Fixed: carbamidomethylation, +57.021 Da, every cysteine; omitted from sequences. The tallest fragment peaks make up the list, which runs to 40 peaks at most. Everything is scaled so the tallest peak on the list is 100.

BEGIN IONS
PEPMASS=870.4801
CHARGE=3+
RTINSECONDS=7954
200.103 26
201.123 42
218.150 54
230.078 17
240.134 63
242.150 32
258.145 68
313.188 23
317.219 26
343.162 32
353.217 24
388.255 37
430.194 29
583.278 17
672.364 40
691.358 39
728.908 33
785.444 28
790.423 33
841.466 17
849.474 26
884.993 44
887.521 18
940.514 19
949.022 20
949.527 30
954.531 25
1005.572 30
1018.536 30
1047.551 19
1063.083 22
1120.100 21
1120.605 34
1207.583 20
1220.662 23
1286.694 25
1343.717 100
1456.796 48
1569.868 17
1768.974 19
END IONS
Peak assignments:
218.150 y2 +AK
317.219 y3 +V
388.255 y4 +A
887.521 y8
1286.694 y12
1343.717 y13 +G
672.364 y13^2+
1456.796 y14 +L
728.908 y14^2+
1569.868 y15 +L
785.444 y15^2+
849.474 y16^2+ +Q
1768.974 y17 +A
884.993 y17^2+
949.022 y18^2+ +Q
1005.572 y19^2+ +L
1063.083 y20^2+ +D
1120.100 y21^2+ +N
258.145 b3 +GIS
201.123 y2-NH3
940.514 y18-NH3^2+
240.134 b3-H2O
353.217 b4-H2O
583.278 b6-NH3
200.103 internal QA
230.078 internal ND
313.188 internal LQA
343.162 internal LND
430.194 internal SLND
949.527 y18^2+ 13C
1120.605 y21^2+ 13C
Shortlist:
1. GISLNDLQAQLLGGNLDEKEIAVAK: 0.99
Mods: none; Elemental formula: C113H193N31O39; Monoisotopic mass: 2608.4072 Da; Precursor error: +4.3 ppm; Share of listed intensity explained: 81%; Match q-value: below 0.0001; Protein match: Valine--tRNA ligase (glp-4, Q9U1Q4); Organism: Caenorhabditis elegans; Residues whose order the peaks leave open: G1-S3, G14-D17, E18-I21, A24-K25
Looks chimeric with: LQVEHPITECITGIDIVQQM(+15.99)LR, 3+, precursor 870.45. Ions: b2 242.150, y5 691.358, y6 790.423, y8 1018.536, b9 1047.551, b10 1207.583

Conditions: The sample was sourced from Caenorhabditis elegans. Conditions of this sample: material: whole animals, neuronal proteins labelled by TurboID; genotype: pan-neuronal pkc-1(A160E) gain of function; pan-neuronal TurboID; time: young adult; extract: streptavidin-enriched proteins, total peptides. The sample was digested using trypsin. Fragment spectra were generated by HCD and measured on Q Exactive HF.